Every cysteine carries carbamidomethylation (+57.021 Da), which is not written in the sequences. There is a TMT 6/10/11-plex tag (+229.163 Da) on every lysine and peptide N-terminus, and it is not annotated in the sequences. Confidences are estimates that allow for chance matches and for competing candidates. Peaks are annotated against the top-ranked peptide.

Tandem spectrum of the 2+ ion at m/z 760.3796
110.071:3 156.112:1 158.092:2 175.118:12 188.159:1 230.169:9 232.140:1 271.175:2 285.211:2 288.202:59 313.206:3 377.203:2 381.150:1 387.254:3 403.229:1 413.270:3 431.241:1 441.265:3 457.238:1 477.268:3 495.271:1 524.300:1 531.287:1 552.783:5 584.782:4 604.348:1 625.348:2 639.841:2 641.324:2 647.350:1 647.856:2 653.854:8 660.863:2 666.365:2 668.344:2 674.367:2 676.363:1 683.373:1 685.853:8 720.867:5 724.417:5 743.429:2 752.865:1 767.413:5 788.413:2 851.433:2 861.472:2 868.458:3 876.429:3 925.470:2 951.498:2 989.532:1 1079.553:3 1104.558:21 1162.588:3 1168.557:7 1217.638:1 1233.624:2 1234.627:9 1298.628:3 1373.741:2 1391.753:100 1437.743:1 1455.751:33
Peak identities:
175.12 → y1 +R
288.20 → y2 +I
403.23 → y3 +D
531.29 → y4 +Q
668.34 → y5 +H
767.41 → y6 +V
868.46 → y7 +T
377.20 → b1 +M[+15.9949]
158.09 → y1-NH3
271.18 → y2-NH3
851.43 → y7-NH3
951.50 → y8-CH4SO
1079.55 → y9-CH4SO
441.27 → b2-CH4SO
788.41 → b5-CH4SO
925.47 → b6-CH4SO
1168.56 → b8-CH4SO
477.27 → a2
381.15 → internal-HQD
110.07 → Imm-H
230.17 → tag ion
Sequence: M[+15.9949]QM[+15.9949]TVHQDIR, probability 99%
Molecular formula: C59[13C]4H107N18[15N]O20S2; Precursor error: -2.6 ppm; Explained intensity: 33%

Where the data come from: The sample under study is from Nematostella vectensis. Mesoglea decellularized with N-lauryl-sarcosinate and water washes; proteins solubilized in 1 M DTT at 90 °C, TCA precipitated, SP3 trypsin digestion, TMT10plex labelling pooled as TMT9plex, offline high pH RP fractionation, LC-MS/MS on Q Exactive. Proteolysis was carried out with trypsin. The mass spectrometer used for acquisition was Q Exactive.